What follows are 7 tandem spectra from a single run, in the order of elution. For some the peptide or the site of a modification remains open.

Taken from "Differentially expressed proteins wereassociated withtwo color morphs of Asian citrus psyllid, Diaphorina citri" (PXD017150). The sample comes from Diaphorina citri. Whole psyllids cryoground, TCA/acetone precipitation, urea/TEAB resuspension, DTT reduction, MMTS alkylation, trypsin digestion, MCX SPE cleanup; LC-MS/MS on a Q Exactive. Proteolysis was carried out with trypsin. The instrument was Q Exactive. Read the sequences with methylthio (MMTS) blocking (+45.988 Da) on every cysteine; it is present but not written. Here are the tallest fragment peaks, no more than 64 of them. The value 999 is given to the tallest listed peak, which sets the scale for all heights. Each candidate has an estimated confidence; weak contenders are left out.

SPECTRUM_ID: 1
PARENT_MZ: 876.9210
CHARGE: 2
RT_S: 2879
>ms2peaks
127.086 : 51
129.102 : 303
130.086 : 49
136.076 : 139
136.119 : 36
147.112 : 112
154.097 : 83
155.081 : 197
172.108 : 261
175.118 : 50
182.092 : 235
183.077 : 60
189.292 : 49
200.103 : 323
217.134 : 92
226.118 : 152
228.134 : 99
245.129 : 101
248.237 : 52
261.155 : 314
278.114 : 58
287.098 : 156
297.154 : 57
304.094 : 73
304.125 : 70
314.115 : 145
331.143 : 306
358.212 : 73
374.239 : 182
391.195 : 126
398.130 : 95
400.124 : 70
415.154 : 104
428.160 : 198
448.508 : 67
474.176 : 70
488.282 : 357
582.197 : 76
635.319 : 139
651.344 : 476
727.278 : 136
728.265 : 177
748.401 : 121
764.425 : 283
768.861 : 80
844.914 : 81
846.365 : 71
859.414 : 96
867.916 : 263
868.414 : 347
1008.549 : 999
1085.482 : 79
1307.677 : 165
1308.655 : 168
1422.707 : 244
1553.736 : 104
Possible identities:
  QAMN(+0.98)GNQPFLYNLNK | 0.70
  QAMNGN(+0.98)QPFLYNLNK | 0.25
Precursor neutral mass: 1751.827 Da
Identified fragments under the best match: 147.112 = y1, 261.155 = y2, 374.239 = y3, 488.282 = y4, 651.344 = y5, 764.425 = y6, 1008.549 = y8, 1307.677 = y11, 1422.707 = y12, 1553.736 = y13, 200.103 = b2, 331.143 = b3, 129.102 = y1-H2O, 130.086 = y1-NH3, 768.861 = y13-NH3++, 182.092 = b2-H2O, 183.077 = b2-NH3, 314.115 = b3-NH3, 428.160 = b4-H2O, 727.278 = b7-H2O, 728.265 = b7-NH3, 172.108 = a2, 867.916 = prec-H2O++, 868.414 = prec-NH3++, 217.134 = int PF-CO, 226.118 = int QP, 228.134 = int NL, 245.129 = int PF, 278.114 = int YN, 287.098 = int N(+0.98)GN, 304.094 = int MN(+0.98)G, 358.212 = int PFL, 391.195 = int LYN, 415.154 = int N(+0.98)GNQ, 635.319 = int PFLYN, 748.401 = int PFLYNL, 136.076 = Imm-Y

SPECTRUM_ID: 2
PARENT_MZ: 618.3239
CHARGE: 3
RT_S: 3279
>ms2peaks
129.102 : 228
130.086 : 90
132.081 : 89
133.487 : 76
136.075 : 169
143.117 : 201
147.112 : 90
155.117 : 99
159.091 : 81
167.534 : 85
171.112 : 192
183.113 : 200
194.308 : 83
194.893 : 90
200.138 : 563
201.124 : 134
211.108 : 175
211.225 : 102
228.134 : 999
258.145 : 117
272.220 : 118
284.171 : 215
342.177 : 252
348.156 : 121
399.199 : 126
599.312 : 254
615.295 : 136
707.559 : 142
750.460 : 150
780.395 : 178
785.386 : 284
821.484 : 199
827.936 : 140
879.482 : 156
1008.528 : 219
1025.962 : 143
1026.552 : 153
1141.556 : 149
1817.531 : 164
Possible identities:
  LNNIGLSN(+0.98)GLAWSLDHK | 0.90
Modifications: deamidation on N8
Mass error: +1.1 ppm
Precursor neutral mass: 1851.950 Da
Identified fragments: 147.112 = y1, 284.171 = y2, 399.199 = y3, 599.312 = y5, 785.386 = y6, 1141.556 = y10, 228.134 = b2, 342.177 = b3, 129.102 = y1-H2O, 130.086 = y1-NH3, 1008.528 = y9-H2O, 211.108 = b2-NH3, 200.138 = a2, 143.117 = int IG-CO, 171.112 = int IG, 183.113 = int LS-H2O, 201.124 = int LS, 258.145 = int GLS, 159.091 = Imm-W

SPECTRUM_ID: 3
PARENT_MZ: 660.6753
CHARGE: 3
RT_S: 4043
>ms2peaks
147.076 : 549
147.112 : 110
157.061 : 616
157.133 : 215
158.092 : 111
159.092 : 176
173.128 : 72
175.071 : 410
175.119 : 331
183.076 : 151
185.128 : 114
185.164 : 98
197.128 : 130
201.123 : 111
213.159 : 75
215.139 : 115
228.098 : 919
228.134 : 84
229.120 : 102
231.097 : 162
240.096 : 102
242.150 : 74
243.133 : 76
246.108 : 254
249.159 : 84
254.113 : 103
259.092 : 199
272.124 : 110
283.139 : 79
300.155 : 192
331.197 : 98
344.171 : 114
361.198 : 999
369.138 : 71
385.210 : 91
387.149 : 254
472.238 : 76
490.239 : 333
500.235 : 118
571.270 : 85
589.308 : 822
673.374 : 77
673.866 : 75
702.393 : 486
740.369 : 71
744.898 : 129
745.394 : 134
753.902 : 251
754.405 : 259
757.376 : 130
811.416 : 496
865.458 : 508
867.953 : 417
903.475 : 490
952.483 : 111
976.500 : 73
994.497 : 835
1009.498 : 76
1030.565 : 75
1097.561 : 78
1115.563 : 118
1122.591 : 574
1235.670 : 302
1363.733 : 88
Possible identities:
  SSALDE(+14.02)QLKEYIVEWR | 0.85
Modifications: methylation on E6
Mass error: +2.1 ppm
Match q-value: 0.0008
Precursor neutral mass: 1979.004 Da
Identified fragments: 175.119 = y1, 361.198 = y2, 490.239 = y3, 589.308 = y4, 702.393 = y5, 865.458 = y6, 994.497 = y7, 1122.591 = y8, 1235.670 = y9, 1363.733 = y10, 753.902 = y11++, 811.416 = y12++, 867.953 = y13++, 903.475 = y14++, 175.071 = b2, 246.108 = b3, 1115.563 = b10, 158.092 = y1-NH3, 344.171 = y2-NH3, 976.500 = y7-H2O, 673.374 = y10-H2O++, 673.866 = y10-NH3++, 744.898 = y11-H2O++, 745.394 = y11-NH3++, 157.061 = b2-H2O, 228.098 = b3-H2O, 147.076 = a2, 157.133 = int AL-CO, 185.128 = int AL, 185.164 = int IV-CO, 201.123 = int LD-CO, 213.159 = int IV, 229.120 = int LD, 231.097 = int DE(+14.02)-CO, 242.150 = int QL, 254.113 = int E(+14.02)Q-H2O, 259.092 = int DE(+14.02), 272.124 = int E(+14.02)Q, 300.155 = int ALD, 369.138 = int DE(+14.02)Q-H2O, 385.210 = int E(+14.02)QL, 387.149 = int DE(+14.02)Q, 500.235 = int LDE(+14.02)Q, 159.092 = Imm-W, 754.405 = y11++ M+1

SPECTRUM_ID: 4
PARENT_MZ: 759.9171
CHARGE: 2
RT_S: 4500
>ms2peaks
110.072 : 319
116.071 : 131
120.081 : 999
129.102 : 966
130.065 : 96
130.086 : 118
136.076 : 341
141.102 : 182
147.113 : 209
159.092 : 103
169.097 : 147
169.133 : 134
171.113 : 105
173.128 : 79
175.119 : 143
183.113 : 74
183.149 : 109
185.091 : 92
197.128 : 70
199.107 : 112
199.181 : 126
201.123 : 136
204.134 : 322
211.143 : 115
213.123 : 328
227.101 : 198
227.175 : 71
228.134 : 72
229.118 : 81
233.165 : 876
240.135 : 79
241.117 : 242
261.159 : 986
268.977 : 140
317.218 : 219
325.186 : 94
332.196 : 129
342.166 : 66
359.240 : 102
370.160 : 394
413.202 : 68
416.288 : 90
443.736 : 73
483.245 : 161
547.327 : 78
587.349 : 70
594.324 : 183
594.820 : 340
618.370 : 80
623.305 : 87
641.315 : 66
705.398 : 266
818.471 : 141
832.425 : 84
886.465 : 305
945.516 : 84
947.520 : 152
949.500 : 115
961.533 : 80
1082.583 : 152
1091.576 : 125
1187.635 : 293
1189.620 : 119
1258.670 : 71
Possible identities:
  IFAPE(+14.02)EISAMVLGK | 0.60
  IFAPEE(+14.02)ISAMVLGK | 0.25
Precursor neutral mass: 1517.820 Da
Identified fragments under the best match: 147.113 = y1, 204.134 = y2, 317.218 = y3, 416.288 = y4, 547.327 = y5, 618.370 = y6, 705.398 = y7, 947.520 = y9, 1187.635 = y11, 594.324 = y11++, 1258.670 = y12, 261.159 = b2, 332.196 = b3, 129.102 = y1-H2O, 130.086 = y1-NH3, 233.165 = a2, 141.102 = int AP-CO, 169.097 = int AP, 171.113 = int LG, 173.128 = int IS-CO, 183.113 = int IS-H2O, 201.123 = int IS, 213.123 = int PE(+14.02)-CO, 241.117 = int PE(+14.02), 370.160 = int PE(+14.02)E, 483.245 = int PE(+14.02)EI, 641.315 = int PE(+14.02)EISA, 120.081 = Imm-F

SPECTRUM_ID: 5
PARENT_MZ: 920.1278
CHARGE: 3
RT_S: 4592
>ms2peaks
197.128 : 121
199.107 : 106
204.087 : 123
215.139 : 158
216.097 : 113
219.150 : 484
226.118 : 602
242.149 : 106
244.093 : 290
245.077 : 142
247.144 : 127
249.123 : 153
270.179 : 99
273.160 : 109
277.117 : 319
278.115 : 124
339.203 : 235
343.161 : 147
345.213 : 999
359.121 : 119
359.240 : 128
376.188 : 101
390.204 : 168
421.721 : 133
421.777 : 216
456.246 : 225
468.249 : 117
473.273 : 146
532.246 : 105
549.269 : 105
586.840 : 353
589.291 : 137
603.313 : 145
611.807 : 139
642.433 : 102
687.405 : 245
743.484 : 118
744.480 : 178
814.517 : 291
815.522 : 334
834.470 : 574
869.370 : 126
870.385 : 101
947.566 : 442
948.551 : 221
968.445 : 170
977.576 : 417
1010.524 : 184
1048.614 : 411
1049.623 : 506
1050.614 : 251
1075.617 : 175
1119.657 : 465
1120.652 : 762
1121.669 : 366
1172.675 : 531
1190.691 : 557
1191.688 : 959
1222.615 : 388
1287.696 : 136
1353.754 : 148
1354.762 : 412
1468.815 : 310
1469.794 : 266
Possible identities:
  FVN(+0.98)GAVDTYFIDENPQLFTLQPTK | 0.70
  FVNGAVDTYFIDEN(+0.98)PQLFTLQPTK | 0.20
Precursor neutral mass: 2757.362 Da
Identified fragments under the best match: 345.213 = y3, 473.273 = y4, 687.405 = y6, 834.470 = y7, 947.566 = y8, 1075.617 = y9, 1172.675 = y10, 586.840 = y10++, 247.144 = b2, 589.291 = b6, 968.445 = b9, 456.246 = y4-NH3, 219.150 = a2, 244.093 = int N(+0.98)GA, 339.203 = int PQL, 343.161 = int VN(+0.98)GA, 359.121 = int DEN, 376.188 = int FID

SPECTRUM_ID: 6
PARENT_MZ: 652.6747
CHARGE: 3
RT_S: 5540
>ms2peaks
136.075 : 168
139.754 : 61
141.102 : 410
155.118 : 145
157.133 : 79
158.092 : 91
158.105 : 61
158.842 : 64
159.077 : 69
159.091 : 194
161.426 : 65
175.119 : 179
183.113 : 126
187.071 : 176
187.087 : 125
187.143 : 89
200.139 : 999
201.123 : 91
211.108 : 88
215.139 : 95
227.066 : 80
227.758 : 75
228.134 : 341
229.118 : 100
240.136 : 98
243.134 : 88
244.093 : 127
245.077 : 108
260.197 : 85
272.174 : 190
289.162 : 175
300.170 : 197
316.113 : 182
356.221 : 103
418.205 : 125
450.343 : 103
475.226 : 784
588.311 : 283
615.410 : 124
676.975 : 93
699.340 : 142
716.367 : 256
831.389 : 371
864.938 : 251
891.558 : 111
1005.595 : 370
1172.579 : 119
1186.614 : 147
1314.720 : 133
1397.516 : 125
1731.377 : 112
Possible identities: unknown
Precursor neutral mass: 1955.002 Da

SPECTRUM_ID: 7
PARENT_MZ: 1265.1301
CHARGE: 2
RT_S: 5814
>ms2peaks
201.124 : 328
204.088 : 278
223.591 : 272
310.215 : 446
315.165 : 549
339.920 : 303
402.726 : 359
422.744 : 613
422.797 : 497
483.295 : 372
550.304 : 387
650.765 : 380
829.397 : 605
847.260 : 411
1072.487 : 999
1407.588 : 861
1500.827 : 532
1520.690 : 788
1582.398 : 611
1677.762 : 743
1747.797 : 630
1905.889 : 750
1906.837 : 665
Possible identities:
  SLNPVISAAGVLGYN(+0.98)GWLCGYSLK | 0.85
Modifications: deamidation on N15
Mass error: +0.5 ppm
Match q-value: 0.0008
Precursor neutral mass: 2528.246 Da
Identified fragments: 829.397 = y7, 1072.487 = y9, 1407.588 = y12, 1520.690 = y13, 1747.797 = y16, 1905.889 = y18, 201.124 = b2, 315.165 = b3, 310.215 = int PVI